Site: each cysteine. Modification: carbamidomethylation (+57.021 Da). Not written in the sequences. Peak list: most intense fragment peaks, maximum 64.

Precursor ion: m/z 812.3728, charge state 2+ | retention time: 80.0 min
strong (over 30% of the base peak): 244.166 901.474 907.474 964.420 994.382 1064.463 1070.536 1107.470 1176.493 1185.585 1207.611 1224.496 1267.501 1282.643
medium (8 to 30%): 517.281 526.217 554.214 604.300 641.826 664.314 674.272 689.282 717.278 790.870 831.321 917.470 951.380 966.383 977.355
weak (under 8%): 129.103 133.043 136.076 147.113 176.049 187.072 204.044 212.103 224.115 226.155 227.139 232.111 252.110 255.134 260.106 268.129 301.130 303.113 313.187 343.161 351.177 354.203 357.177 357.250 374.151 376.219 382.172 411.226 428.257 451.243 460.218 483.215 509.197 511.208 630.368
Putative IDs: {"(+43.01)-CVNHYGGYLCLPK": "90%"}
Precursor error: -1.4 ppm
Intensity explained: 54%
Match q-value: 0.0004
Source protein: EGF-containing fibulin-like extracellular matrix protein 1 (EFEMP1, Q12805)
Location: 61-73
Species: Homo sapiens
Measured neutral mass: 1622.731 Da
Assignments: 147.113 (y1 +K) | 244.166 (y2 +P) | 357.250 (y3 +L) | 517.281 (y4 +C) | 630.368 (y5 +L) | 907.474 (y8 +GGY) | 1070.536 (y9 +Y) | 604.300 (y10^2 +H) | 204.044 (b1 +(+43.01)-C) | 303.113 (b2 +V) | 554.214 (b4 +NH) | 717.278 (b5 +Y) | 831.321 (b7 +GG) | 994.382 (b8 +Y) | 1107.470 (b9 +L) | 1267.501 (b10 +C) | 129.103 (y1-18) | 226.155 (y2-18) | 227.139 (y2-17) | 977.355 (b8-17) | 176.049 (a1) | 526.217 (a4) | 689.282 (a5) | 224.115 (internal NH-28) | 252.110 (internal NH) | 301.130 (internal HY) | 351.177 (internal VNH) | 133.043 (immonium C(cam)) | 136.076 (immonium Y)

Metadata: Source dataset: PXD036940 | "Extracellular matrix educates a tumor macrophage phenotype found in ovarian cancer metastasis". Sample source (organism): Homo sapiens. The sample: clinical group: ovarian cancer metastasis; extract: ECM enrichment, urea solubilization, trypsin digest. Proteolysis was carried out with trypsin. Spectra were acquired on Q Exactive.